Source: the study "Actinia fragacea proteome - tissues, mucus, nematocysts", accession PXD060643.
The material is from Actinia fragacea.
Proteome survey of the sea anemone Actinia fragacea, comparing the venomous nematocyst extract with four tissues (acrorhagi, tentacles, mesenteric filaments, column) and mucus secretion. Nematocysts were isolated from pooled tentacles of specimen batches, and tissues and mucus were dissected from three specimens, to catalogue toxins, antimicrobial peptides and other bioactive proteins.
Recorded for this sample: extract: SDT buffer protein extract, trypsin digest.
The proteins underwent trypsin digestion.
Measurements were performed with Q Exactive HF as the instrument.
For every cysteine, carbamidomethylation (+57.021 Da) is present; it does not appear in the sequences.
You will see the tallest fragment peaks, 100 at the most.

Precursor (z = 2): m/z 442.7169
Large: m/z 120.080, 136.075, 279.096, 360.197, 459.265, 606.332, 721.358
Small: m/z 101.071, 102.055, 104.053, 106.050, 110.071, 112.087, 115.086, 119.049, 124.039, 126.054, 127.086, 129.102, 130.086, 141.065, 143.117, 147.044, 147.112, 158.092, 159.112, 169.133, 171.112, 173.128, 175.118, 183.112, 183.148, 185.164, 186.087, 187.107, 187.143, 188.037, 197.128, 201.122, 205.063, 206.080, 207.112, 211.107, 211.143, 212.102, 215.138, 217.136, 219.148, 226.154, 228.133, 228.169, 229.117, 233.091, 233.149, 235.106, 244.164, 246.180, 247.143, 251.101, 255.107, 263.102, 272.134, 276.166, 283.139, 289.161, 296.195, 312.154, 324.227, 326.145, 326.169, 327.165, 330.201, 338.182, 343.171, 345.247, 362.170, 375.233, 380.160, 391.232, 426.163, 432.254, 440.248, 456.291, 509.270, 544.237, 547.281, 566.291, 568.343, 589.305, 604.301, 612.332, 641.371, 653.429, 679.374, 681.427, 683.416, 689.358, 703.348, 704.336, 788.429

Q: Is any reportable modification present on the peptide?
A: No modifications to list.

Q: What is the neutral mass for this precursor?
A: The value is 883.419 Da, the product of (m/z − 1.00728) and 2.

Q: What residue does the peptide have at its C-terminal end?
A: R, that is, arginine.

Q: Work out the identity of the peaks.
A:
mz,ion
175.12,y1 +R
289.16,y2 +N
360.20,y3 +A
459.27,y4 +V
606.33,y5 +F
721.36,y6 +D
279.10,b2 +YD
426.16,b3 +F
158.09,y1-NH3
272.13,y2-NH3
343.17,y3-NH3
589.31,y5-NH3
703.35,y6-H2O
704.34,y6-NH3
251.10,a2
143.12,internal-VA-CO
171.11,internal-VA
186.09,internal-AN
219.15,internal-FV-CO
235.11,internal-DF-CO
247.14,internal-FV
263.10,internal-DF
362.17,internal-DFV
112.09,Imm-R-NH3
120.08,Imm-F
136.08,Imm-Y

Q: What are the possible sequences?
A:
- YDFVANR - confident

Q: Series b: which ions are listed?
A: b2 and b3.

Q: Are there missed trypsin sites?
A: Count: 0.